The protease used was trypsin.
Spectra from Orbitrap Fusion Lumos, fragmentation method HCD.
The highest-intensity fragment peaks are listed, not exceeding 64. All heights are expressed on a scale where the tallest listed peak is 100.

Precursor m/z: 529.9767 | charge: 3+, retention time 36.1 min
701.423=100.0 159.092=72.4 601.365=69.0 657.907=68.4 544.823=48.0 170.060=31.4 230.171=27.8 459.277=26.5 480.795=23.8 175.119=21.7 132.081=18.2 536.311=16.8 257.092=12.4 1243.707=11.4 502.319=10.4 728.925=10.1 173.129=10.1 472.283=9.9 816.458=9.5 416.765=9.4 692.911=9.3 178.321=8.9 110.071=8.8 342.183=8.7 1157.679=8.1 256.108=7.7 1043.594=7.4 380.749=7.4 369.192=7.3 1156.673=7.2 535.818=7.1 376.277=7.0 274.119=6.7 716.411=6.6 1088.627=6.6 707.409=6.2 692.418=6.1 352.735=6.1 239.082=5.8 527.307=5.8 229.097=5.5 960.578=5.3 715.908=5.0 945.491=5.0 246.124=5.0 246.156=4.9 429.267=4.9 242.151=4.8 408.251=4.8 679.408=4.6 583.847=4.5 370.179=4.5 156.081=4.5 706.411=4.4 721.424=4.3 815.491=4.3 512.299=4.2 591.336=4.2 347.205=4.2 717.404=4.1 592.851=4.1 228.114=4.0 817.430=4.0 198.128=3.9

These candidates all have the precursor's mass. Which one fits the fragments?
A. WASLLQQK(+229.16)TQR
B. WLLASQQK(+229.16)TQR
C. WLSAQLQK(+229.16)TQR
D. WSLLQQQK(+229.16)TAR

Result: D, WSLLQQQK(+229.16)TAR.

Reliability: almost certain
Assigned peaks: 159.092 [immonium W] | 175.119 [y1] | 230.171 [tag ion] | 242.151 [int(LQ)] | 246.124 [a2] | 246.156 [y2] | 256.108 [b2-H2O] | 274.119 [b2] | 347.205 [y3] | 352.735 [y4++] | 369.192 [b3-H2O] | 408.251 [y5-NH3++] | 416.765 [y5++] | 472.283 [y6-NH3++] | 480.795 [y6++] | 535.818 [y7-H2O++] | 536.311 [y7-NH3++] | 544.823 [y7++] | 592.851 [y8-NH3++] | 601.365 [y8++] | 657.907 [y9++] | 692.418 [y10-H2O++] | 692.911 [y10-NH3++] | 701.423 [y10++] | 707.409 [b10++] | 815.491 [y5-NH3] | 960.578 [y6]